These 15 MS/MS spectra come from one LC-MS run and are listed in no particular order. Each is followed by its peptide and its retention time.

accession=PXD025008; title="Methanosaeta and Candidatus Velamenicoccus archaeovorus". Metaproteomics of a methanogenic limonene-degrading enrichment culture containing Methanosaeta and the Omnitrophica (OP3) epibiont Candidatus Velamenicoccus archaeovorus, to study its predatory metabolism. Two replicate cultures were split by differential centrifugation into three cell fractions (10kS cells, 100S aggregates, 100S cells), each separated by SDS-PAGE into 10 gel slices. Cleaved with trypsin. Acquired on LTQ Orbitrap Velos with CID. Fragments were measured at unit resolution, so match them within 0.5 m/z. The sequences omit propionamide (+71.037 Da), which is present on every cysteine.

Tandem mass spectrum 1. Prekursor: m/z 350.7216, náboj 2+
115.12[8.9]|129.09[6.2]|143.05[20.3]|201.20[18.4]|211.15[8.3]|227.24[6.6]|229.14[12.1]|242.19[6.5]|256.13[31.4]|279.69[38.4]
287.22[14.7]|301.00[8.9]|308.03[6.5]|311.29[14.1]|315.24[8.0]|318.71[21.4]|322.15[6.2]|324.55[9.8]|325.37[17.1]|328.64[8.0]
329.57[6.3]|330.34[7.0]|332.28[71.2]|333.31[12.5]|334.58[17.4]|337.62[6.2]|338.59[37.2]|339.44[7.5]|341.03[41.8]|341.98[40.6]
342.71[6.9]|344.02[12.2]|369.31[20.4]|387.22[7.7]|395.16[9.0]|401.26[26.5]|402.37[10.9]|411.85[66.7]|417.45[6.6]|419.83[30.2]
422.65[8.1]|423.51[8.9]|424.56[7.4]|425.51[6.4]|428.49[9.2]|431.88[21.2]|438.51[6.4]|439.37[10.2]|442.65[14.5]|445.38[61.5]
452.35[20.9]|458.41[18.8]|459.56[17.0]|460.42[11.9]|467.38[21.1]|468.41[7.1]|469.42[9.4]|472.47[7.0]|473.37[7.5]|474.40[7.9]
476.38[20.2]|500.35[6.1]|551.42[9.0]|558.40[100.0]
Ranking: {"AAILGQK": "probable"}
Fragment matches: 332.28: y3, 445.38: y4, 558.40: y5, 279.69: y5++, 143.05: b2, 256.13: b3, 369.31: b4, 115.12: a2
tR = 14.8 min

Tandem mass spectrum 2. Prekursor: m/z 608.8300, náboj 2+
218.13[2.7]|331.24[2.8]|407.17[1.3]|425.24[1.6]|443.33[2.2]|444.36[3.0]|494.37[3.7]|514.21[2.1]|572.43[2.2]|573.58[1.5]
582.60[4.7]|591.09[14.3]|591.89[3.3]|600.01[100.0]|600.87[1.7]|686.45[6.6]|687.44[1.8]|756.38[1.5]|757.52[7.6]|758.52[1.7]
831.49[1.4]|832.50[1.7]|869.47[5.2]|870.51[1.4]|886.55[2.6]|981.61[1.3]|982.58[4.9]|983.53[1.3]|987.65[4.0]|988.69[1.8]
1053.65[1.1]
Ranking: {"QTTEANQLIAK": "secure"}
Fragment matches: 218.13: y2, 444.36: y4, 572.43: y5, 686.45: y6, 757.52: y7, 987.65: y9, 494.37: y9++, 443.33: b4-NH3, 514.21: b5-NH3, 756.38: b7-NH3, 982.58: b9-NH3, 600.01: precursor-H2O++, 687.44: y6 isotope, 758.52: y7 isotope, 983.53: b9-NH3 isotope, 988.69: y9 isotope
tR = 22.7 min

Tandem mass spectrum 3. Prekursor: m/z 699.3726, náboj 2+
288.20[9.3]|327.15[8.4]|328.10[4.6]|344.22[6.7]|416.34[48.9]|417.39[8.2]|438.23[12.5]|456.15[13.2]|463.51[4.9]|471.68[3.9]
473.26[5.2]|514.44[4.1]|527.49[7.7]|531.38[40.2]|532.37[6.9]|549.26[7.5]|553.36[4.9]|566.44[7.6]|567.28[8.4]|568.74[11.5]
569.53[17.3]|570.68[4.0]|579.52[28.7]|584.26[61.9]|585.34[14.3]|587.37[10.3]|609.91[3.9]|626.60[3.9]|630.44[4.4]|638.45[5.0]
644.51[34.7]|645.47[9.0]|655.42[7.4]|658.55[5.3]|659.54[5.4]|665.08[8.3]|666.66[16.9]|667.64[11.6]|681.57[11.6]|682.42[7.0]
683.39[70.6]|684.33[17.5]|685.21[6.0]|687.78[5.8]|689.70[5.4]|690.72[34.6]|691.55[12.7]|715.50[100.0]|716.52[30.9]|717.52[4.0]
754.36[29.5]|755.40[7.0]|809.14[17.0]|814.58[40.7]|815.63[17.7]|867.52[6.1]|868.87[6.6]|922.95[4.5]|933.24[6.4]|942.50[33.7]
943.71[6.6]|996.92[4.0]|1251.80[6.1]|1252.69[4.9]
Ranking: {"[Gln->pyro-Glu]-QESQQVALDLRK": "secure"}
Fragment matches: 416.34: y3, 531.38: y4, 644.51: y5, 715.50: y6, 814.58: y7, 942.50: y8, 579.52: y10++, 456.15: b4, 584.26: b5, 683.39: b6, 754.36: b7, 867.52: b8, 1251.80: b11, 438.23: b4-H2O, 567.28: b5-NH3, 655.42: a6, 690.72: precursor-H2O++, 417.39: y3 isotope, 532.37: y4 isotope, 585.34: b5 isotope, 645.47: y5 isotope, 684.33: b6 isotope, 716.52: y6 isotope, 755.40: b7 isotope, 815.63: y7 isotope, 1252.69: b11 isotope
tR = 35.4 min

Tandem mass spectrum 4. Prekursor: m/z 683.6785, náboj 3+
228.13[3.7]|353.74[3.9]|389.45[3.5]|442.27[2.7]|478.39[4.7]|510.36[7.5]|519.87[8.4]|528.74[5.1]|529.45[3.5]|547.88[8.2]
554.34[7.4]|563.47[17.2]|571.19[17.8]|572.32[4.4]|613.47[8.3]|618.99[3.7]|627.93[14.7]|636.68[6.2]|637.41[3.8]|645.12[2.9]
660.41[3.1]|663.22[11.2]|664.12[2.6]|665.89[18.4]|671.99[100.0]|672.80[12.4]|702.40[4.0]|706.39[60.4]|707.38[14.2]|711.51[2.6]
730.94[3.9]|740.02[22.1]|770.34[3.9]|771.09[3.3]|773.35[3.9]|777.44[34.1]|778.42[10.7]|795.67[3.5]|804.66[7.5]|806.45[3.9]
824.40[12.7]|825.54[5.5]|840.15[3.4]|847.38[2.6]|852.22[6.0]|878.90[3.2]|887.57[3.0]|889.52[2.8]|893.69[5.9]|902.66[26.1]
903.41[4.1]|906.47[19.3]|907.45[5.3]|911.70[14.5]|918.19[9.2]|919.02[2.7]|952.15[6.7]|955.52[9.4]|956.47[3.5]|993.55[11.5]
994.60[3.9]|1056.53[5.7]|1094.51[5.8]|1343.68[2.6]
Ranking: {"VQTLEGPVMTSEAPVSFEK": "secure"}
Fragment matches: 510.36: y4, 706.39: y6, 353.74: y6++, 777.44: y7, 389.45: y7++, 906.47: y8, 993.55: y9, 1094.51: y10, 547.88: y10++, 613.47: y11++, 711.51: y13++, 740.02: y14++, 911.70: y17++, 228.13: b2, 442.27: b4, 571.19: b5, 824.40: b8, 955.52: b9, 478.39: b9++, 1056.53: b10, 528.74: b10++, 1343.68: b13, 671.99: b13++, 887.57: b17++, 952.15: b18++, 889.52: y8-NH3, 902.66: y17-H2O++, 554.34: b5-NH3, 806.45: b8-H2O, 519.87: b10-H2O++, 563.47: b11-H2O++, 627.93: b12-H2O++, 663.22: y12++ or b13-H2O++, 778.42: y7 isotope, 825.54: b8 isotope, 907.45: y8 isotope, 956.47: b9 isotope, 994.60: y9 isotope
tR = 52.6 min

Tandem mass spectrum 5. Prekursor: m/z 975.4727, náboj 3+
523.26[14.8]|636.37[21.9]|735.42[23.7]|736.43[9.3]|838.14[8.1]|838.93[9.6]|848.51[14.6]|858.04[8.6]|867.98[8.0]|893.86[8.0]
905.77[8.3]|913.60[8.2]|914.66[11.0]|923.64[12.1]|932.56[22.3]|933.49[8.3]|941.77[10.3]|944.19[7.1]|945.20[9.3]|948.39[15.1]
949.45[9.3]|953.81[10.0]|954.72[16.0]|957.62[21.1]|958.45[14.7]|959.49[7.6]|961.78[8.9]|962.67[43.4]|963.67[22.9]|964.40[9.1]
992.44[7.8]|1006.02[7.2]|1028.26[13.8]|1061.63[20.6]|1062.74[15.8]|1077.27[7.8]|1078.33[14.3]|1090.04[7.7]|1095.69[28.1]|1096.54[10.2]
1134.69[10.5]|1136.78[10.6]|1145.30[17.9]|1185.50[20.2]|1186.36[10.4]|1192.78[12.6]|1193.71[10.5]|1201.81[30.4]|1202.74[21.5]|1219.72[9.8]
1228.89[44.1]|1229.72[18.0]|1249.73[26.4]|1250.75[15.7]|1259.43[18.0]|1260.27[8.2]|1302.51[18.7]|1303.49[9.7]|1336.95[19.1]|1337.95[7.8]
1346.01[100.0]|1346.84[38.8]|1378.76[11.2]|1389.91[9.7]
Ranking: {"SM[Oxidation]SFSTDVTAFKEVEGMVNLVLDNFK": "secure"}
Fragment matches: 523.26: y4, 636.37: y5, 735.42: y6, 848.51: y7, 962.67: y8, 1061.63: y9, 1249.73: y11, 1378.76: y12, 867.98: y15++, 941.77: y16++, 1077.27: y19++, 1134.69: y20++, 1228.89: y22++, 1302.51: y23++, 1346.01: y24++, 1095.69: b20++, 1145.30: b21++, 1201.81: b22++, 1259.43: b23++, 1389.91: b25++, 858.04: b16-H2O++, 932.56: b17++ or y16-H2O++, 1192.78: y10 or b22-H2O++, 736.43: y6 isotope, 963.67: y8 isotope, 1062.74: y9 isotope, 1250.75: y11 isotope
tR = 76.9 min

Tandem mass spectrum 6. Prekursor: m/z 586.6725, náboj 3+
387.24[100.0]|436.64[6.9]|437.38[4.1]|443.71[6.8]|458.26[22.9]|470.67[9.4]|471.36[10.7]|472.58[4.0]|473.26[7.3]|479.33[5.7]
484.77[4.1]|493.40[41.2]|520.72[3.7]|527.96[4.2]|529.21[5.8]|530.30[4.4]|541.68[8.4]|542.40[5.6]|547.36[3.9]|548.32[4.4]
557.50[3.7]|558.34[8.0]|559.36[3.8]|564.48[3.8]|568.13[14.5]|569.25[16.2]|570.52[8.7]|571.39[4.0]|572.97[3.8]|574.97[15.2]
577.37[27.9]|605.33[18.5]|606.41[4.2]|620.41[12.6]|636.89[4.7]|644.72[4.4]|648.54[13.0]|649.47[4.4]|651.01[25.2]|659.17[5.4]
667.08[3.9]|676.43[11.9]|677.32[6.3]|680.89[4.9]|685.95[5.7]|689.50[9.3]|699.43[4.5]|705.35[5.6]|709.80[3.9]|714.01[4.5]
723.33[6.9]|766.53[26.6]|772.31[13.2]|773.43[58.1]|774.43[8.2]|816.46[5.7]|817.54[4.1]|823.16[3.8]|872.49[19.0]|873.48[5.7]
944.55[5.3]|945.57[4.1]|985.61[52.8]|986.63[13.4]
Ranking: {"ILNIHPALLPAFPGER": "secure"}
Fragment matches: 458.26: y4, 605.33: y5, 676.43: y6, 773.43: y7, 387.24: y7++, 766.53: y14++, 823.16: y15++, 872.49: b8, 985.61: b9, 493.40: b9++, 577.37: b11++, 651.01: b12++, 699.43: b13++, 606.41: y5 isotope, 677.32: y6 isotope, 774.43: y7 isotope, 873.48: b8 isotope, 986.63: b9 isotope
tR = 62.1 min

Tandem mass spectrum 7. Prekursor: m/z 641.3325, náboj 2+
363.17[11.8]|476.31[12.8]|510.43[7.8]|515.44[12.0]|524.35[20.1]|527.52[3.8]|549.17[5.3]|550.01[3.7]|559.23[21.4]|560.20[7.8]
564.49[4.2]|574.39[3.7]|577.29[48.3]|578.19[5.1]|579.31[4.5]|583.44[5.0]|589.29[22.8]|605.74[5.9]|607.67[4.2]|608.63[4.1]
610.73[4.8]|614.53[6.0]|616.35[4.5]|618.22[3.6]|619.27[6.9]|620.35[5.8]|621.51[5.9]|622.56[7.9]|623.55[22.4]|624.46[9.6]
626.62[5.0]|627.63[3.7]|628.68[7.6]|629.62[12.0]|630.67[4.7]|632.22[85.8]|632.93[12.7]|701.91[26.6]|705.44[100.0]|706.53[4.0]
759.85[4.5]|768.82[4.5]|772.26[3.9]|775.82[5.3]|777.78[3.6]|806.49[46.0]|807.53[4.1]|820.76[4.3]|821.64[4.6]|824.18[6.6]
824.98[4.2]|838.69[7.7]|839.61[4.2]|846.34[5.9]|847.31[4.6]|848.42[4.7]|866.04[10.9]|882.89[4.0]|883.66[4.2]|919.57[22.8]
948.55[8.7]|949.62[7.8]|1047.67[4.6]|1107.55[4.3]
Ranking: {"AYQLTPTQGFR": "secure"}
Fragment matches: 705.44: y6, 806.49: y7, 919.57: y8, 1047.67: y9, 524.35: y9++, 363.17: b3, 476.31: b4, 577.29: b5, 1107.55: b10, 515.44: y9-H2O++, 632.22: precursor-H2O++, 578.19: b5 isotope, 706.53: y6 isotope, 807.53: y7 isotope
tR = 38.6 min

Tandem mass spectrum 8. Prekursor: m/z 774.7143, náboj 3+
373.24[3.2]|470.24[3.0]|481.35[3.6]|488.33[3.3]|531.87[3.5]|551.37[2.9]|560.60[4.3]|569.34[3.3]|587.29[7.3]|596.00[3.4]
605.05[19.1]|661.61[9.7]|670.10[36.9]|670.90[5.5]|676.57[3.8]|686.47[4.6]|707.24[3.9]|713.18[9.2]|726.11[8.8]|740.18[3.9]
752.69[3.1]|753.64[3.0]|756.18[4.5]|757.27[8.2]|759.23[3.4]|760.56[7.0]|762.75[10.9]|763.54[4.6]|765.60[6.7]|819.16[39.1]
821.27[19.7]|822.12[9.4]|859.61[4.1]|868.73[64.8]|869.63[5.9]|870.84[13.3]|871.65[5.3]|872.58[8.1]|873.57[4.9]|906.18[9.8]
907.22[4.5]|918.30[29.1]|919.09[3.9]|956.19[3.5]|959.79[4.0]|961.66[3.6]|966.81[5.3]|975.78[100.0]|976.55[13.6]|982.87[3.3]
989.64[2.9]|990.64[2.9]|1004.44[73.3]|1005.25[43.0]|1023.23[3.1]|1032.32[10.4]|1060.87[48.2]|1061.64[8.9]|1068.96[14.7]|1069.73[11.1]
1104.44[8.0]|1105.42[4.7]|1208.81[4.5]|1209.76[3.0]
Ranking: {"DSGLDVVVSEMAGTPNFEQAKK": "secure"}
Fragment matches: 961.66: y8, 596.00: y11++, 661.61: y12++, 726.11: y13++, 819.16: y15++, 868.73: y16++, 918.30: y17++, 975.78: y18++, 1032.32: y19++, 1060.87: y20++, 1104.44: y21++, 373.24: b4, 488.33: b5, 587.29: b6, 686.47: b7, 872.58: b9, 470.24: b5-H2O, 569.34: b6-H2O, 873.57: b9 isotope
tR = 66.1 min

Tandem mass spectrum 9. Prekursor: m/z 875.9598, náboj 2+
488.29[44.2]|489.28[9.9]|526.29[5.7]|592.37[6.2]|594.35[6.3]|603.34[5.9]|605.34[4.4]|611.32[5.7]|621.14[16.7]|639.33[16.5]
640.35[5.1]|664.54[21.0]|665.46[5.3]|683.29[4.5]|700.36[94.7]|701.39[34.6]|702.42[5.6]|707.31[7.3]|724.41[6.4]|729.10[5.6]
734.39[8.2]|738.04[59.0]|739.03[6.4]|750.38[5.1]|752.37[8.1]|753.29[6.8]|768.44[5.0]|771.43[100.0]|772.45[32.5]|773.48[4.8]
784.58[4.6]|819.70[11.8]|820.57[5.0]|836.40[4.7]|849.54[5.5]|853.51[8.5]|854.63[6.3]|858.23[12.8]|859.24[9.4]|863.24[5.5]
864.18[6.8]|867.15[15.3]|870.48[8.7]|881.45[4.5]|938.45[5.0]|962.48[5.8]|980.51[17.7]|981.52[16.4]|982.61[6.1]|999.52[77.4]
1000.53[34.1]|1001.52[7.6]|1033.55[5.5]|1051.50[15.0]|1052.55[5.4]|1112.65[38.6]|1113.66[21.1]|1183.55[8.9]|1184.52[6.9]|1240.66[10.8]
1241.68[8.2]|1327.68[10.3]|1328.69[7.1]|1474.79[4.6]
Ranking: {"LYFSGAIEVAPDKQGR": "secure"}
Fragment matches: 488.29: y4, 603.34: y5, 700.36: y6, 771.43: y7, 870.48: y8, 999.52: y9, 1112.65: y10, 1183.55: y11, 592.37: y11++, 1240.66: y12, 1327.68: y13, 664.54: y13++, 1474.79: y14, 738.04: y14++, 819.70: y15++, 639.33: b6, 752.37: b7, 881.45: b8, 980.51: b9, 1051.50: b10, 683.29: y6-NH3, 734.39: b7-H2O, 962.48: b9-H2O, 1033.55: b10-H2O, 611.32: a6, 724.41: a7, 621.14: y12++ or b6-H2O, 853.51: y8-NH3 or a8, 867.15: precursor-H2O++, 489.28: y4 isotope, 640.35: b6 isotope, 701.39: y6 isotope, 772.45: y7 isotope, 1000.53: y9 isotope, 1052.55: b10 isotope, 1113.66: y10 isotope, 1184.52: y11 isotope, 1241.68: y12 isotope, 1328.69: y13 isotope
tR = 45.3 min

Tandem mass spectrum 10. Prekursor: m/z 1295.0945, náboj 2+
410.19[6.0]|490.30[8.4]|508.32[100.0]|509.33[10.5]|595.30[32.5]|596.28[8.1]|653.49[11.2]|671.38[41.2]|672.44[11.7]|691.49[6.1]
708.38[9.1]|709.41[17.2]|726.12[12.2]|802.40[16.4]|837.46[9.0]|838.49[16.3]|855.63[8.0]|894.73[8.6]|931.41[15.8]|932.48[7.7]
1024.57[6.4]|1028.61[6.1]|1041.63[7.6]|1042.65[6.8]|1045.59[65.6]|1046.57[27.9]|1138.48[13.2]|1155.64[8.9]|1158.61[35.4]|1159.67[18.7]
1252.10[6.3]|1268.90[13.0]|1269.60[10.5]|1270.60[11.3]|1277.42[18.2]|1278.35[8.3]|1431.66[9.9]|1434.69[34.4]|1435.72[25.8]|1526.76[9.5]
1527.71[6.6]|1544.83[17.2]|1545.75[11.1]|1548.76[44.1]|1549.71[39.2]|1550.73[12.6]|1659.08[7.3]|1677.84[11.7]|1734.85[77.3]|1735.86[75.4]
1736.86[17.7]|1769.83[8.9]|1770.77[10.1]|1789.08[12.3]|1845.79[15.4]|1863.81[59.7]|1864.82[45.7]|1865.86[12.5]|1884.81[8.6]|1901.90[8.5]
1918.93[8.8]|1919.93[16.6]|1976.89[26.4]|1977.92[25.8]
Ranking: {"ENLANALEGENFEINEMYPTYK": "secure"}
Fragment matches: 508.32: y4, 671.38: y5, 802.40: y6, 931.41: y7, 1045.59: y8, 1158.61: y9, 1434.69: y11, 1548.76: y12, 1677.84: y13, 1734.85: y14, 1863.81: y15, 1976.89: y16, 855.63: b8, 1041.63: b10, 1155.64: b11, 1431.66: b13, 1544.83: b14, 1918.93: b17, 490.30: y4-H2O, 1028.61: y8-NH3, 1269.60: y10-H2O, 1270.60: y10-NH3, 1845.79: y15-H2O, 410.19: b4-H2O, 595.30: b6-H2O, 708.38: b7-H2O, 709.41: b7-NH3, 837.46: b8-H2O, 838.49: b8-NH3, 1138.48: b11-NH3, 1526.76: b14-H2O, 1769.83: b16-H2O, 1901.90: b17-NH3, 509.33: y4 isotope, 672.44: y5 isotope, 1046.57: y8 isotope, 1159.67: y9 isotope, 1435.72: y11 isotope, 1545.75: b14 isotope, 1549.71: y12 isotope, 1735.86: y14 isotope, 1770.77: b16-H2O isotope, 1864.82: y15 isotope, 1977.92: y16 isotope
tR = 70.6 min

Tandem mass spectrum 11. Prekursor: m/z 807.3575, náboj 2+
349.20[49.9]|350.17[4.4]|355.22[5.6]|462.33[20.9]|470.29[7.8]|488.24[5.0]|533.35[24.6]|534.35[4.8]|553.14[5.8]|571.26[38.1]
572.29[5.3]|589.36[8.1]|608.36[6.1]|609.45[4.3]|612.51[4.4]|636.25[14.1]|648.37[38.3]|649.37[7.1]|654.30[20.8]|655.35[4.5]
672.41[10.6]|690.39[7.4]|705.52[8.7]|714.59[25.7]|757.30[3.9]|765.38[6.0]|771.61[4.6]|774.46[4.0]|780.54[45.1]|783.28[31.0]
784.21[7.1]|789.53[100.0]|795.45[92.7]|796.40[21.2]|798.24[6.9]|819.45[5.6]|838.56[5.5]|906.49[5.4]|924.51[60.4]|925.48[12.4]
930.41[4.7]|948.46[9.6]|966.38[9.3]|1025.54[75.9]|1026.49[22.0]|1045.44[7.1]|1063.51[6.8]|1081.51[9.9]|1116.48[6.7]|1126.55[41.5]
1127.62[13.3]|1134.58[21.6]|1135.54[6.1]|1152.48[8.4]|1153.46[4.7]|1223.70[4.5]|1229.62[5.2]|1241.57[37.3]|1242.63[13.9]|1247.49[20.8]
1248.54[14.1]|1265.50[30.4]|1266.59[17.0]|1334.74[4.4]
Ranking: {"EGWDTTEFDAISSR": "secure"}
Fragment matches: 349.20: y3, 462.33: y4, 533.35: y5, 648.37: y6, 795.45: y7, 924.51: y8, 1025.54: y9, 1126.55: y10, 1241.57: y11, 714.59: y12++, 488.24: b4, 589.36: b5, 690.39: b6, 819.45: b7, 966.38: b8, 1081.51: b9, 1152.48: b10, 1265.50: b11, 906.49: y8-H2O, 1223.70: y11-H2O, 705.52: y12-H2O++, 355.22: b3-H2O, 470.29: b4-H2O, 571.26: b5-H2O, 672.41: b6-H2O, 948.46: b8-H2O, 1063.51: b9-H2O, 1134.58: b10-H2O, 1247.49: b11-H2O, 350.17: y3 isotope, 534.35: y5 isotope, 572.29: b5-H2O isotope, 649.37: y6 isotope, 796.40: y7 isotope, 925.48: y8 isotope, 1026.49: y9 isotope, 1127.62: y10 isotope, 1135.54: b10-H2O isotope, 1153.46: b10 isotope, 1242.63: y11 isotope, 1248.54: b11-H2O isotope, 1266.59: b11 isotope
tR = 57.8 min

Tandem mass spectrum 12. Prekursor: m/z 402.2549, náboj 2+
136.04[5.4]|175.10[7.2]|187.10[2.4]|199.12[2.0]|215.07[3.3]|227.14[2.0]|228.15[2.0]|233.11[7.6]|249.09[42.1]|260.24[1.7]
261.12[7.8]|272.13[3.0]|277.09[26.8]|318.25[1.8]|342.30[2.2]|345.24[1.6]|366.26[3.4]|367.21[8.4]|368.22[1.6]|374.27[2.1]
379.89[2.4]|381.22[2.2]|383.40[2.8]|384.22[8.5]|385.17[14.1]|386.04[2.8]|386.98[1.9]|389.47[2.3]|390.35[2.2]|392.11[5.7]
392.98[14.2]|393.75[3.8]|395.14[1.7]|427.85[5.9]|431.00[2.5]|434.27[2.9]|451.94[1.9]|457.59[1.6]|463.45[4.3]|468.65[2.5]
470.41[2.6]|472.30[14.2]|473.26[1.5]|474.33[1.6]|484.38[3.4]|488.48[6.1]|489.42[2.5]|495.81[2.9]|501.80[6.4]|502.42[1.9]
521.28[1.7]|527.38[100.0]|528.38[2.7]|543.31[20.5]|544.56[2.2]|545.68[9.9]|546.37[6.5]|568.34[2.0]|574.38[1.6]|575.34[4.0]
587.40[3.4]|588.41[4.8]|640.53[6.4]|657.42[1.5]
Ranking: {"YLGPLLK": "probable"}
Fragment matches: 470.41: y4, 527.38: y5, 640.53: y6, 277.09: b2, 249.09: a2, 392.98: precursor-H2O++, 528.38: y5 isotope
tR = 40.7 min

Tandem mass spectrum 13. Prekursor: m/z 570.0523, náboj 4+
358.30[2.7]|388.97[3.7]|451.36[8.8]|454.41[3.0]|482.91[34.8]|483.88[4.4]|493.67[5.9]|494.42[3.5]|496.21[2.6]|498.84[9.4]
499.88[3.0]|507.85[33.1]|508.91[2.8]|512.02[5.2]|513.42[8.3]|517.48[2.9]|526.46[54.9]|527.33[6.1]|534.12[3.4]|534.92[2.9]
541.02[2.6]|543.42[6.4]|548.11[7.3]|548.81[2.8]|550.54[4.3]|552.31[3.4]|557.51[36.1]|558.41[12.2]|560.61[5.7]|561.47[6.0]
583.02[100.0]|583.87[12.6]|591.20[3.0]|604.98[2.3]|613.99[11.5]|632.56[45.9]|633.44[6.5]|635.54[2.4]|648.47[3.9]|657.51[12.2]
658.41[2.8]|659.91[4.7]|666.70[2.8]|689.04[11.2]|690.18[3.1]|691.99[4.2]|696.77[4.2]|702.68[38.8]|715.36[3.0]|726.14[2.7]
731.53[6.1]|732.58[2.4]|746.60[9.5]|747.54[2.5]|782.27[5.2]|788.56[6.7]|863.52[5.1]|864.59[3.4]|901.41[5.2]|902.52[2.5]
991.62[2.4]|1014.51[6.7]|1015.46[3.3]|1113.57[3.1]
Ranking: {"TAQREEADLVLSGSLVNYRR": "secure"}
Fragment matches: 482.91: y8++, 526.46: y9++, 583.02: y10++, 632.56: y11++, 689.04: y12++, 746.60: y13++, 702.68: y18+++, 715.36: b6, 901.41: b8, 451.36: b8++, 1014.51: b9, 507.85: b9++, 1113.57: b10, 557.51: b10++, 613.99: b11++, 657.51: b12++, 498.84: b9-H2O++, 902.52: b8 isotope, 1015.46: b9 isotope
tR = 46.9 min

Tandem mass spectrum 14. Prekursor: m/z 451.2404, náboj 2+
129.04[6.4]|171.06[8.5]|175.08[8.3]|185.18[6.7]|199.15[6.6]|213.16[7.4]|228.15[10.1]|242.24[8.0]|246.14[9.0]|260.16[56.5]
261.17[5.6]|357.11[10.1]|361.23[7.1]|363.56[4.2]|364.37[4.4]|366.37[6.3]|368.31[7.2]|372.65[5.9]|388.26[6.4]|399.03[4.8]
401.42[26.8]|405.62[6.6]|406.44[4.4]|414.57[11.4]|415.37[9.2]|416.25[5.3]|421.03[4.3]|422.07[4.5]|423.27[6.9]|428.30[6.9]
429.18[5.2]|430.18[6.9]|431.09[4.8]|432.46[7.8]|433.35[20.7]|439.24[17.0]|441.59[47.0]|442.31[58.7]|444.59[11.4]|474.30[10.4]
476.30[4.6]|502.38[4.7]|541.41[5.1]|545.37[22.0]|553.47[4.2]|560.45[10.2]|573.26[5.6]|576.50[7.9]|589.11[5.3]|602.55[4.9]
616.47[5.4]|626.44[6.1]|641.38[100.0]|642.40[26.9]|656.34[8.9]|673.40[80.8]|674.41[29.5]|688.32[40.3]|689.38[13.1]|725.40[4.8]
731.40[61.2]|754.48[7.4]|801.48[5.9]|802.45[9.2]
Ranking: {"VAGEALDAR": "secure"}
Fragment matches: 175.08: y1, 246.14: y2, 361.23: y3, 474.30: y4, 545.37: y5, 674.41: y6, 731.40: y7, 802.45: y8, 171.06: b2, 228.15: b3, 357.11: b4, 428.30: b5, 541.41: b6, 656.34: b7, 442.31: precursor-H2O++
tR = 17.9 min

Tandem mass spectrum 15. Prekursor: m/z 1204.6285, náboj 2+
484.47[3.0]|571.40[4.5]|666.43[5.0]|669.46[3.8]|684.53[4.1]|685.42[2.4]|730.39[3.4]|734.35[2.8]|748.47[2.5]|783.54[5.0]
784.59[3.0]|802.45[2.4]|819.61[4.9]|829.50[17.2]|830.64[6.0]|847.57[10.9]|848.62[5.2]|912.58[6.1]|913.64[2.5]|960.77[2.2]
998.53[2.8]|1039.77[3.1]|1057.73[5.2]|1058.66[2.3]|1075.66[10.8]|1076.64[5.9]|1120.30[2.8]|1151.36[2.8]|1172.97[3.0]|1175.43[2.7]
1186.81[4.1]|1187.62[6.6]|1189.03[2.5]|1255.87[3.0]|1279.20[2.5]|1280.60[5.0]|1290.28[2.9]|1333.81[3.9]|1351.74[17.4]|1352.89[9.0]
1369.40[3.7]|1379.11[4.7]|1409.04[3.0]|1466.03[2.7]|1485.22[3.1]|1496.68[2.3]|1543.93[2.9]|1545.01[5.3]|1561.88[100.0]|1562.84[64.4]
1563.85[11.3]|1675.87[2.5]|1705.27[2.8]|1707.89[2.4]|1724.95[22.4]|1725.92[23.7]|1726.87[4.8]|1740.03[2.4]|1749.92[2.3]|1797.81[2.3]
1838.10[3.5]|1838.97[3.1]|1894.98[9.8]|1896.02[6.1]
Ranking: {"LAVETGLYPIFEYENGQLVPR": "secure"}
Fragment matches: 484.47: y4, 669.46: y6, 783.54: y7, 912.58: y8, 1075.66: y9, 1351.74: y11, 1561.88: y13, 1724.95: y14, 1838.10: y15, 1894.98: y16, 571.40: b6, 684.53: b7, 847.57: b8, 1057.73: b10, 1740.03: b15, 1187.62: y10-NH3, 1543.93: y13-H2O, 1707.89: y14-NH3, 666.43: b7-H2O, 829.50: b8-H2O, 1039.77: b10-H2O, 819.61: a8, 685.42: b7 isotope, 784.59: y7 isotope, 830.64: b8-H2O isotope, 848.62: b8 isotope, 913.64: y8 isotope, 1076.64: y9 isotope, 1352.89: y11 isotope, 1562.84: y13 isotope, 1725.92: y14 isotope, 1838.97: y15 isotope, 1896.02: y16 isotope
tR = 74.3 min